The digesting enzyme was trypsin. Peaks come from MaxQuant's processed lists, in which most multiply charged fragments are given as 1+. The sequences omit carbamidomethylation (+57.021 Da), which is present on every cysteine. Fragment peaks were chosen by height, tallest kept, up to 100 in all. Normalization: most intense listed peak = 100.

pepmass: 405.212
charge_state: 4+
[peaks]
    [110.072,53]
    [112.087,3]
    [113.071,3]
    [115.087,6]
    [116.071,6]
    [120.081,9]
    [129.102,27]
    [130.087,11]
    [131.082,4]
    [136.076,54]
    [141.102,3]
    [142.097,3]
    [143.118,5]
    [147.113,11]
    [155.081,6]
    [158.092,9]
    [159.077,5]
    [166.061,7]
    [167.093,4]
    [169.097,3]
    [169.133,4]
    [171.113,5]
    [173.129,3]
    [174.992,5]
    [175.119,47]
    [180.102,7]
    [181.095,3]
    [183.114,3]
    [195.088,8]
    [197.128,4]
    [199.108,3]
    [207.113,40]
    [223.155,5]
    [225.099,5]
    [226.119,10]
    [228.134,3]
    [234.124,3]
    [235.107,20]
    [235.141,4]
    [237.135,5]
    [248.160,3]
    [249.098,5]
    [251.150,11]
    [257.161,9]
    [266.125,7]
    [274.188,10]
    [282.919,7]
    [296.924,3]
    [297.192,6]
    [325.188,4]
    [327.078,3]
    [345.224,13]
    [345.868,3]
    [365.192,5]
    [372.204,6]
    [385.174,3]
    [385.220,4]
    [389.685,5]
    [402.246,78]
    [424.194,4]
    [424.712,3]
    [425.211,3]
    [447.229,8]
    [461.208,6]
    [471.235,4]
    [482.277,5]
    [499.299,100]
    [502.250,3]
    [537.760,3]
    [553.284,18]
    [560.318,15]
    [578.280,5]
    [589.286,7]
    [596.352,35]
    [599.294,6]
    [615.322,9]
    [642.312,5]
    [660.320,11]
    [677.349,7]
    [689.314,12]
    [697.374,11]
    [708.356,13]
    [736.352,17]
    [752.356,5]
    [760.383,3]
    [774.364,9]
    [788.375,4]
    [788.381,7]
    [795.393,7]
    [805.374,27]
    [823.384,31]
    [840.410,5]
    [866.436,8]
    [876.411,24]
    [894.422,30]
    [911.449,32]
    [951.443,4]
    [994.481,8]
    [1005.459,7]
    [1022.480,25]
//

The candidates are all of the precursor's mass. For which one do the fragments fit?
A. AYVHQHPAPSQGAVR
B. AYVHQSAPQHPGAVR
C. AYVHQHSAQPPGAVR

C = AYVHQHSAQPPGAVR.

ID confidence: 99%
Fragment assignments:
110.07  imm(H)
112.09  imm(R-NH3)
131.08  internal SA-CO
136.08  imm(Y)
143.12  internal AV-CO
155.08  internal PG
158.09  y1-NH3
159.08  internal SA
171.11  internal AV
175.12  y1
207.11  a2
225.10  internal HS
226.12  internal QP
228.13  internal GAV
235.11  b2
237.14  internal VH
257.16  y2-NH3
266.13  internal HQ
274.19  y2
325.19  internal PGAV
345.22  y3
365.19  internal VHQ
385.22  y4-NH3
402.25  y4
424.19  internal QHSA
425.21  b12^3+
471.24  b4
482.28  y5-NH3
499.30  y5
502.25  internal VHQH
596.35  y6
599.29  b5
708.36  a6
736.35  b6
795.39  a7
805.37  b7-H2O
823.38  b7
876.41  b8-H2O
894.42  b8
994.48  a9
1005.46  b9-NH3
1022.48  b9